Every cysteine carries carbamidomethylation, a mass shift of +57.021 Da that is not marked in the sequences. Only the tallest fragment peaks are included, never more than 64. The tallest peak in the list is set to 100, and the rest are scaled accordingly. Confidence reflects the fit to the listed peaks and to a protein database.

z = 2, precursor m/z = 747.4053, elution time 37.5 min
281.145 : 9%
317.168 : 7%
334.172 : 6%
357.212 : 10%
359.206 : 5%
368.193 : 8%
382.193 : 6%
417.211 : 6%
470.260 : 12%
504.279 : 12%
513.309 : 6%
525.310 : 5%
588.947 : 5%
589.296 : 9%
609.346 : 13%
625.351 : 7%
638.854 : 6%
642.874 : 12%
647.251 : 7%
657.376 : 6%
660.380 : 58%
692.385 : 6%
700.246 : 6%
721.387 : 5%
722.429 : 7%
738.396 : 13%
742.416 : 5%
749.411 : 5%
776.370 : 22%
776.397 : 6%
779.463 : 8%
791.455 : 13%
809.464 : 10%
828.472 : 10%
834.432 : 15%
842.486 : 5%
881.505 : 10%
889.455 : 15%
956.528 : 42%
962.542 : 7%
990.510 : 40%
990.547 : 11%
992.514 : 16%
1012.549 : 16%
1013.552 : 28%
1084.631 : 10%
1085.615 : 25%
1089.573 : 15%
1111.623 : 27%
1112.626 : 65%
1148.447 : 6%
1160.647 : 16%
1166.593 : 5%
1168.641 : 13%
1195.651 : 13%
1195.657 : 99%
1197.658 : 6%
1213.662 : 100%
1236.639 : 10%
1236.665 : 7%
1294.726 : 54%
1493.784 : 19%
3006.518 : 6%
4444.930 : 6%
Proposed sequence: FSVAVRPAQGVTVY, 0.99
Modified residues: none
Elemental formula: C69H108N18O19
Error: -5.2 ppm
Bonds covered: 8 of 13
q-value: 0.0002
From protein: TonB-dependent receptor (CCNA_01859, A0A0H3C8C8)
Residues: 439-452
Cleavage: one end was not made by the enzyme
Fragment annotation:
  1213.66 b(12)
  1195.66 b(12)-H2O
  1112.63 b(11)
  660.38 b(6)
  1294.73 b(13)-H2O
  956.53 b(9)
  1013.55 b(10)
  1160.65 y(11)
  834.43 y(8)
  738.40 parent-H2O^2+
  504.28 b(5)
  470.26 b(9)-NH3^2+
  990.55 y(9)
  357.21 int(SVAV)
  828.47 b(8)
  281.15 y(2)
  382.19 y(3)
  334.17 b(3)

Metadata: Sample: Caulobacter vibrioides NA1000. Recorded for this sample: strain: NA1000; medium: PYE. Digestion protease: trypsin. Spectra from timsTOF Pro.